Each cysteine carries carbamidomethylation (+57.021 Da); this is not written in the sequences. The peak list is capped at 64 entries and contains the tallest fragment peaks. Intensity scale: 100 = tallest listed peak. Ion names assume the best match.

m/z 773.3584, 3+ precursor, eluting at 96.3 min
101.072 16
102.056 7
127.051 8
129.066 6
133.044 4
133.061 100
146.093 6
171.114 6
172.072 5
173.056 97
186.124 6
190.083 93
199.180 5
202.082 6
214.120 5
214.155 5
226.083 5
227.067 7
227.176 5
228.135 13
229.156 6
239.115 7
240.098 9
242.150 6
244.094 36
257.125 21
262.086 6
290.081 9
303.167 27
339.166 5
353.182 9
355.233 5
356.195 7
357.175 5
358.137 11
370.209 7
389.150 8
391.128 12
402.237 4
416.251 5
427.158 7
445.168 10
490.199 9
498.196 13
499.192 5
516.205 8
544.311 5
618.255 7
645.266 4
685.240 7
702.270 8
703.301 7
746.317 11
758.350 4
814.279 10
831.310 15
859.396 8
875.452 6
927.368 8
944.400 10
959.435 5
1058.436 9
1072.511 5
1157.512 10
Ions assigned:
101.072,immonium Q
102.056,immonium E
129.066,int(AG)
133.044,immonium C(cam)
133.061,y1
171.114,int(LG)
172.072,y2-H2O
173.056,y2-NH3
186.124,int(NV-CO)
190.083,y2
199.180,int(LL-CO)
202.082,int(NS)
214.120,int(NV)
214.155,int(QL-CO)
226.083,b2-H2O
227.067,b2-NH3
227.176,int(LL)
228.135,int(IN)
242.150,int(QL)
244.094,b2
257.125,int(QQ)
262.086,int(TC)
290.081,int(CE)
303.167,y3
339.166,int(EIN-H2O)
355.233,int(QLL)
356.195,int(VQQ)
357.175,int(EIN)
358.137,b3
370.209,int(QQL)
389.150,int(CEV)
391.128,int(TCE)
416.251,y4
427.158,b4-H2O
445.168,b4
490.199,int(VTCE)
498.196,b5-H2O
516.205,b5
544.311,y5
685.240,b7-NH3
702.270,b7
831.310,b8
927.368,b9-NH3
944.400,b9
1058.436,b10
1157.512,b11
Ranked matches:
  DQNSAGEEINVTCEVQQLLGN, confident
Mods: only the fixed ones
Error: +1.8 ppm
Bonds covered: 14 of 20
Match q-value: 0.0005
Protein match: ATP synthase subunit beta, chloroplastic (atpB, P06284)
Protein's organism: Marchantia polymorpha
Observed mass: 2317.053 Da
Termini: one end was not made by the enzyme
Stretches of unproven order: D1-Q2, G6-E7, T12-Q16

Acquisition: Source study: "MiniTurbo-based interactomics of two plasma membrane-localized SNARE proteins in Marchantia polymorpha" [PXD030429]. Sampled organism(s): Marchantia polymorpha. Proteins were digested with trypsin. MS instrument: Q Exactive | fragmentation: HCD.